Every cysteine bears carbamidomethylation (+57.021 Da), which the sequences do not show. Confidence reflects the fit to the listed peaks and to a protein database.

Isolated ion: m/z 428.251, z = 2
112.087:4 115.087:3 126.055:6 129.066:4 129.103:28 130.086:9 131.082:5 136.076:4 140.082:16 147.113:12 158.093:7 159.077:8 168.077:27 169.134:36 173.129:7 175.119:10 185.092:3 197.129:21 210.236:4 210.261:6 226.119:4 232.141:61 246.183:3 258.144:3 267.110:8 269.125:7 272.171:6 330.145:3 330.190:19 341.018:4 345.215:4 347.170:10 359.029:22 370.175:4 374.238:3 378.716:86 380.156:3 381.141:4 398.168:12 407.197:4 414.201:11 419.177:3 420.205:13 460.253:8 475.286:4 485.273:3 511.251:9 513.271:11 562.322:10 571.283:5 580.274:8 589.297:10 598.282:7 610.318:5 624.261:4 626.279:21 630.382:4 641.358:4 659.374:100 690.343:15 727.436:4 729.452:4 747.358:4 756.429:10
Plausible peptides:
1. VPPSTQVK (0.99)
Chemical formula: C38H66N10O12
Monoisotopic mass: 854.4862 Da
Explained intensity: 50%
Bonds covered: 7 of 7
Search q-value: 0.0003
Organism: Homo sapiens
Observed mass: 854.487 Da
Labelled peaks:
* 659.374 = y6
* 378.716 = y7^2
* 169.134 = a2
* 129.103 = y1-H2O
* 197.129 = b2
* 330.190 = y6^2
* 147.113 = y1
* 414.201 = internal-PSTQ
* 513.271 = internal-PSTQV
* 562.322 = y5
* 756.429 = y7
* 511.251 = internal-PPSTQ
* 130.086 = y1-NH3
* 610.318 = b6
* 475.286 = y4
* 641.358 = y6-H2O
* 185.092 = internal-PS
* 374.238 = y3
* 246.183 = y2

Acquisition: Source species: Homo sapiens. Digest: trypsin. Fragmentation was carried out by HCD, with LTQ Orbitrap as the instrument.